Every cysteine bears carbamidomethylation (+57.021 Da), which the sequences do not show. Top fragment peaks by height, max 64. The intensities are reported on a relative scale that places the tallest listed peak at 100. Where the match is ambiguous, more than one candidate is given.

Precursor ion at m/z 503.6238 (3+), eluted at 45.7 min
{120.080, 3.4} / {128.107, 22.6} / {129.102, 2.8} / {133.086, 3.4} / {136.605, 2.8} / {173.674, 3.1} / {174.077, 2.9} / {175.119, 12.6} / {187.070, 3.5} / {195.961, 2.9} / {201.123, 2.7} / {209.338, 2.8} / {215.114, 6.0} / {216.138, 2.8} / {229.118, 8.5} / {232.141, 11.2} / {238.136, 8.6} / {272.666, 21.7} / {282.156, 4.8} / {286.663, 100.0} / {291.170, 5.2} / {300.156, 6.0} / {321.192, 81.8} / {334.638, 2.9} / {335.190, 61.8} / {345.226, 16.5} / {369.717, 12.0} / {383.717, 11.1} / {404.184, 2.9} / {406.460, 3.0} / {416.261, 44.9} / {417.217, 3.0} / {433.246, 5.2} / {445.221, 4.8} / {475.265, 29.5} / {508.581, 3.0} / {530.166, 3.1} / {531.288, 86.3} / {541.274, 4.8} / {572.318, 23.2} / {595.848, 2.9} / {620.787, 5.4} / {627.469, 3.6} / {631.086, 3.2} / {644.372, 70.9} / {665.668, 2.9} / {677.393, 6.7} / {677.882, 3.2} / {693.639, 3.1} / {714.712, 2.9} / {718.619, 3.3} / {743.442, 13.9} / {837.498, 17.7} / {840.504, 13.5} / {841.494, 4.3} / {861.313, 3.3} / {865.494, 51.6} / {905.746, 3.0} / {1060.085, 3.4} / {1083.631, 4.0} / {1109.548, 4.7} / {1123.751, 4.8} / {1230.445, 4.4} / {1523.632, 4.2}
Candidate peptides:
- (+42.01)-LYRPPPVLDALGR: firm, 99%
PTMs: acetylation on the N-terminus | Precursor mass error: -1.0 ppm | Organism: Homo sapiens | Precursor neutral mass: 1507.850 Da
Fragment ions: 175.119 [y1], 232.141 [y2], 345.226 [y3], 416.261 [y4], 531.288 [y5], 644.372 [y6], 743.442 [y7], 840.504 [y8], 595.848 [y11++], 677.393 [y12++], 475.265 [b3], 238.136 [b3++], 572.318 [b4], 286.663 [b4++], 335.190 [b5++], 383.717 [b6++], 865.494 [b7], 433.246 [b7++], 215.114 [y2-NH3], 128.107 [a1], 291.170 [a2], 837.498 [a7], 187.070 [internal DA], 201.123 [internal LD-CO], 229.118 [internal LD], 300.156 [internal LDA]

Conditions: The biological material was derived from Homo sapiens. The protein sample was treated with trypsin for digestion. Ion dissociation was performed by HCD.